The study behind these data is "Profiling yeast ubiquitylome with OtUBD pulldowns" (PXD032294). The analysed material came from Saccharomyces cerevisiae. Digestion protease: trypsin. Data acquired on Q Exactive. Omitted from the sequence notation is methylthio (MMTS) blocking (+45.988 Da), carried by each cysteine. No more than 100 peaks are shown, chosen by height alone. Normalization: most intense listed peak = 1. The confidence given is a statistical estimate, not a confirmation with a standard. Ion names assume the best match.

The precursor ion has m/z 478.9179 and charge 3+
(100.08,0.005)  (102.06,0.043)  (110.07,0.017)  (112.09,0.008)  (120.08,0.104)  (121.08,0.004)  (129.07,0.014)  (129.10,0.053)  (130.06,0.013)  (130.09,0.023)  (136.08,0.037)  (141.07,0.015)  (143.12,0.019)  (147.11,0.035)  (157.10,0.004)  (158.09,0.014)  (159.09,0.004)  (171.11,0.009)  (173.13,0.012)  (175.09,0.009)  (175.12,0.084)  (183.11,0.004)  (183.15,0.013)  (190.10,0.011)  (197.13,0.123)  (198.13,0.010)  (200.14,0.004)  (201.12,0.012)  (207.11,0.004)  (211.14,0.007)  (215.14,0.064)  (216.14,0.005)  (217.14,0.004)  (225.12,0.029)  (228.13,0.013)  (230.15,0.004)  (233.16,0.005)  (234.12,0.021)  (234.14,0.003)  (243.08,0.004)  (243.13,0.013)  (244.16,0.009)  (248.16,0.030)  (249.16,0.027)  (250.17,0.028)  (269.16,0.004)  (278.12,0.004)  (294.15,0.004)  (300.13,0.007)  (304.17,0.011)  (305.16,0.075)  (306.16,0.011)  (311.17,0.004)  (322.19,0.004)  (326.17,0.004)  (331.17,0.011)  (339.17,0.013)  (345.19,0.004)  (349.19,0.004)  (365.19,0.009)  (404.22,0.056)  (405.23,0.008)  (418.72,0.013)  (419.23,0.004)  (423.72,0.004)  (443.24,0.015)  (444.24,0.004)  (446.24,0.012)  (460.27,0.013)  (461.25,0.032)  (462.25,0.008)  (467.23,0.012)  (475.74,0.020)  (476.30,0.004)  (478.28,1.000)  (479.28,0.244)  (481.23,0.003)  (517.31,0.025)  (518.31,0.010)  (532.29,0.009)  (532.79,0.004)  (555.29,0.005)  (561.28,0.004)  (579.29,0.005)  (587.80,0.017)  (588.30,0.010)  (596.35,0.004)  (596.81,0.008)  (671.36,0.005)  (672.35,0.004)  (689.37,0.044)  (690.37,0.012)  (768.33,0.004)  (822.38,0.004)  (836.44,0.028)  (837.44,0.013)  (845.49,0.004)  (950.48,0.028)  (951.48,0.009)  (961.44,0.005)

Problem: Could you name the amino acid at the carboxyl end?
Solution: Lysine, K.

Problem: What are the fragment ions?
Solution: 147.11 is y1 | 349.19 is y2 | 446.24 is y3 | 689.37 is y5 | 345.19 is y5^2 | 836.44 is y6 | 418.72 is y6^2 | 950.48 is y7 | 475.74 is y7^2 | 532.29 is y8^2 | 596.81 is y9^2 | 243.13 is b2 | 129.10 is y1-H2O | 130.09 is y1-NH3 | 331.17 is y2-H2O | 671.36 is y5-H2O | 467.23 is y7-NH3^2 | 587.80 is y9-H2O^2 | 225.12 is b2-H2O | 102.06 is a1 | 215.14 is a2 | 112.09 is immonium R-NH3 | 120.08 is immonium F | 159.09 is immonium W | 121.08 is immonium F isotope | 216.14 is a2 isotope | 419.23 is y6^2 isotope | 532.79 is y8^2 isotope | 588.30 is y9-H2O^2 isotope | 690.37 is y5 isotope | 837.44 is y6 isotope | 951.48 is y7 isotope

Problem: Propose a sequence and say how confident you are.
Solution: ELELNFSRPW(+15.99)K - fairly high

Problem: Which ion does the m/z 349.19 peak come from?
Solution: The ion at m/z 349.19 is y2, corresponding to the last 2 residues (WK), charge 1+.

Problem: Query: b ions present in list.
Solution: b2.

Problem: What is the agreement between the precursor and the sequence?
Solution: The calculated m/z comes out at 478.9174, for an error of +1.1 ppm.

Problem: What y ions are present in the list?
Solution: y1, y2, y3, y5, y6, y7, y8 and y9.